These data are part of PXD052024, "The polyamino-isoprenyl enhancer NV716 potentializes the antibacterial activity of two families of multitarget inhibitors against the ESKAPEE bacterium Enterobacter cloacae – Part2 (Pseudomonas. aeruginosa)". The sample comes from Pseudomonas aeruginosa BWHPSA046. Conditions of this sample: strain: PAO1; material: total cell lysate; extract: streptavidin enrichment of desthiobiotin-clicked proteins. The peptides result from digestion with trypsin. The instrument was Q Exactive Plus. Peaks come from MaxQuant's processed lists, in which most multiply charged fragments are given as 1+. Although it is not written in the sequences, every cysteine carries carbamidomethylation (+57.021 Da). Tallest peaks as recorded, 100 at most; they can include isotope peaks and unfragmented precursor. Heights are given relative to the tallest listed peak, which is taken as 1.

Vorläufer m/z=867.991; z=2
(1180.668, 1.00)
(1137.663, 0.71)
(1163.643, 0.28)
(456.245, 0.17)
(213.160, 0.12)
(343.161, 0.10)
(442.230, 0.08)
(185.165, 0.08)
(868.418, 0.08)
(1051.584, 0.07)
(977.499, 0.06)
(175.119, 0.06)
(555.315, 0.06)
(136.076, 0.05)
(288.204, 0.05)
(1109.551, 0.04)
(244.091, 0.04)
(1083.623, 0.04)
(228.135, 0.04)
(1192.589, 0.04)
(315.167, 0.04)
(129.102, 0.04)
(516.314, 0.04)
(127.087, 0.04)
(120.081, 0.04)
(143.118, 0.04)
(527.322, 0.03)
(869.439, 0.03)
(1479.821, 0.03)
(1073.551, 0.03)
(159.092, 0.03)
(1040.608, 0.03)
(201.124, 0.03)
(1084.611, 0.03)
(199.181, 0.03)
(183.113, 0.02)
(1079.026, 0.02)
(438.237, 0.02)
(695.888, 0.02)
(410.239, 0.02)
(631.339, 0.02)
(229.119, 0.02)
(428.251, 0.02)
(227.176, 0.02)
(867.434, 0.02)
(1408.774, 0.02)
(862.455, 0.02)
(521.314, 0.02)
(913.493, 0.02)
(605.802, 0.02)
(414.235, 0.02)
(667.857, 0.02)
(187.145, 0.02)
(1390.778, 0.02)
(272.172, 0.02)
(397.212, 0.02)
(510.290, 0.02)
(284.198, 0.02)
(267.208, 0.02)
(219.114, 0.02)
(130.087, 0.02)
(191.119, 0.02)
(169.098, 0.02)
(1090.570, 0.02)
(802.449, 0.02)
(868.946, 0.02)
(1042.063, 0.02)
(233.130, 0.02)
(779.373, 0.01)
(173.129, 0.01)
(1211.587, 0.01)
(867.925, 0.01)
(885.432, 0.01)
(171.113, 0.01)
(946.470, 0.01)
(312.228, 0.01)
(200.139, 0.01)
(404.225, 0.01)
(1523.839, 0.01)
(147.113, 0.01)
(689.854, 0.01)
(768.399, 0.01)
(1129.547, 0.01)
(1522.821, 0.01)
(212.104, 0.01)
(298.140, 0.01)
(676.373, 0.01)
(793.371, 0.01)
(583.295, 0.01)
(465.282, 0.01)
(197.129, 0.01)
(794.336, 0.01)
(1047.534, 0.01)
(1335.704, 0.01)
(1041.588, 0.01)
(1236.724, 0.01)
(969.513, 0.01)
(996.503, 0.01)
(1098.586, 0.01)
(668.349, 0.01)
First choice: IVAGDVPPALK[+43.0058]DVELR
Certainty: 90%
Other candidates: none in contention
Modifications: carbamylation on K11
Formula: C77H131N21O24
Cleavages seen: 10 of 15
From protein: AAA+ ATPase ClpV1 (clpV1, Q9I742)
Residues: 254-269
Order not shown by the fragments: I1-V2, G4-D5, P8-L10, V13-E14
Peak annotations:
mz,ion
1180.668,y10
1163.643,y10-NH3
456.245,b5
213.160,b2
343.161,internal VAGD
185.165,a2
175.119,y1
555.315,b6
288.204,y2
244.091,internal AGD
1083.623,y9
228.135,internal VAG
516.314,y4
143.118,internal VA-CO
527.322,a6
201.124,internal VE-CO
438.237,b5-H2O
631.339,y5
229.119,internal VE
428.251,a5
284.198,b3
169.098,internal PA
802.449,y6
171.113,internal VA
1522.821,y14
197.129,internal VP